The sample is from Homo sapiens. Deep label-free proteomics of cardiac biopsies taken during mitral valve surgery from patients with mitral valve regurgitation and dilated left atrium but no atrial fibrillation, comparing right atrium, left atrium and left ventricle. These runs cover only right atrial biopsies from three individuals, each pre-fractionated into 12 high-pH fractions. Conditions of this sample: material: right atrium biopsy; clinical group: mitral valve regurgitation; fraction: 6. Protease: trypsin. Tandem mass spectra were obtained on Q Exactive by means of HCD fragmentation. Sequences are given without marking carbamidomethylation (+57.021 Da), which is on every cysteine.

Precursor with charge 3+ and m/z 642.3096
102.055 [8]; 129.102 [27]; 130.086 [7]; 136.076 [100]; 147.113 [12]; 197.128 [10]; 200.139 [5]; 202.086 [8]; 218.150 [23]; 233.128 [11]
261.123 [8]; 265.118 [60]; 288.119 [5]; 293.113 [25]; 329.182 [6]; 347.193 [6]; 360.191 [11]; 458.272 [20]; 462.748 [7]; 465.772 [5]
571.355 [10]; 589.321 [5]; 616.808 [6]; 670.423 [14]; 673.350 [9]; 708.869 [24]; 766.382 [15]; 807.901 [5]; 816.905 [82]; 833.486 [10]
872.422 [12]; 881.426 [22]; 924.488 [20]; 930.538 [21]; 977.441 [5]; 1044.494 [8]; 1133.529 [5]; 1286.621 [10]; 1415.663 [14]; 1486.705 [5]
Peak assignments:
147.11 → y1
218.15 → y2
347.19 → y3
589.32 → y5
616.81 → y10++
673.35 → y11++
708.87 → y12++
766.38 → y13++
816.91 → y14++
881.43 → y15++
293.11 → b2
129.10 → y1-H2O
130.09 → y1-NH3
200.14 → y2-H2O
329.18 → y3-H2O
807.90 → y14-H2O++
872.42 → y15-H2O++
265.12 → a2
288.12 → int(TDA)
102.06 → imm(E)
136.08 → imm(Y)
First choice: YETDAIQRTEELEEAK (firm, 99%)
PTMs: none
Formula: C81H129N21O33
Calculated monoisotopic mass: 1923.9062 Da
Precursor mass error: +0.4 ppm
Bonds covered: 10 of 15
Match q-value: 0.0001